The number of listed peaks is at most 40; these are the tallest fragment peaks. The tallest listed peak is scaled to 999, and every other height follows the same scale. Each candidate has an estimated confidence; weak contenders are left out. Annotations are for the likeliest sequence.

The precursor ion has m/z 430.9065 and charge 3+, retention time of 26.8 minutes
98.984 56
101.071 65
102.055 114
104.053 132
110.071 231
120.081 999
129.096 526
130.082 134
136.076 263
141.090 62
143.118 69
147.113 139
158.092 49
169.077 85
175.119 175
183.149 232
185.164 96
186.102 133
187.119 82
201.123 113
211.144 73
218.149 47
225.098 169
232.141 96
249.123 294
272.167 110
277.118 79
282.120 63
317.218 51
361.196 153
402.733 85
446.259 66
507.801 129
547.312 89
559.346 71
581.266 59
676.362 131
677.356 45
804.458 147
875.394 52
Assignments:
  175.119 y1
  676.362 y6
  804.458 y7
  402.733 y7++
  507.801 y9++
  277.118 b2
  158.092 y1-NH3
  249.123 a2
  102.055 imm E
  120.081 imm F
Proposed sequence: FEPIKESVVSR (0.99)
Mods: none
Share of listed intensity explained: 38%
Backbone bonds with an ion: 4 of 10
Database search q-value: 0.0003
Observed mass: 1289.698 Da

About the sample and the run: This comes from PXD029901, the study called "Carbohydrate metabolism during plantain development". organism=Musa AAB Group. The sample: material: fruit pulp; extract: phenol extraction, ammonium acetate precipitation, tryptic digest. Peptides were generated by digestion with trypsin. The instrument used was Q Exactive.